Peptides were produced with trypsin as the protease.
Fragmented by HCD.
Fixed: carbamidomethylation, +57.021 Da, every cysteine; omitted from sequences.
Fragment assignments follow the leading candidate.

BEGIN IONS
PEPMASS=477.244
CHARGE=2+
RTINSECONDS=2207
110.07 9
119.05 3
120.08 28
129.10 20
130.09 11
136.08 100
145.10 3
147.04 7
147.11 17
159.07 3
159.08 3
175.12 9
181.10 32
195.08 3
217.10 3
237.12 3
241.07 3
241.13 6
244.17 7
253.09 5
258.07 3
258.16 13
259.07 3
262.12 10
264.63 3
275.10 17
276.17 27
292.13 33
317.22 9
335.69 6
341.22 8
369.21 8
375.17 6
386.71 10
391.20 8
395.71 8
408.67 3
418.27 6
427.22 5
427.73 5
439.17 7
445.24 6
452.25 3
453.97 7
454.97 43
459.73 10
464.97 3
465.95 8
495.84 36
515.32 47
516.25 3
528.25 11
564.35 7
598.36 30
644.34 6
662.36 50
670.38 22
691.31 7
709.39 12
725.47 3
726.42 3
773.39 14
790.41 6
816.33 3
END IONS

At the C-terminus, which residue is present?
Lysine, symbol K.

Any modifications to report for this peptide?
Yes, the peptide has oxidation on M3.

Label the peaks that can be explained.
y1 +K 147.11; y3 +GI 317.22; y4 +T 418.27; y5 +P 515.32; y5++ 258.16; y6 +M(ox) 662.36; y7 +Q 790.41; y7++ 395.71; b2 +YQ 292.13; b3 +M(ox) 439.17; y1-H2O 129.10; y1-NH3 130.09; y6-CH4SO 598.36; y6-H2O 644.34; y7-CH4SO 726.42; y7-NH3 773.39; y7-H2O++ 386.71; b2-NH3 275.10; b3-CH4SO 375.17; parent-CH4SO++ 445.24; TG internal 159.08; PTGI internal 369.21; imm Y 136.08

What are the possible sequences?
YQM(ox)PTGIK, 99%

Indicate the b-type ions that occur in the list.
b2 and b3.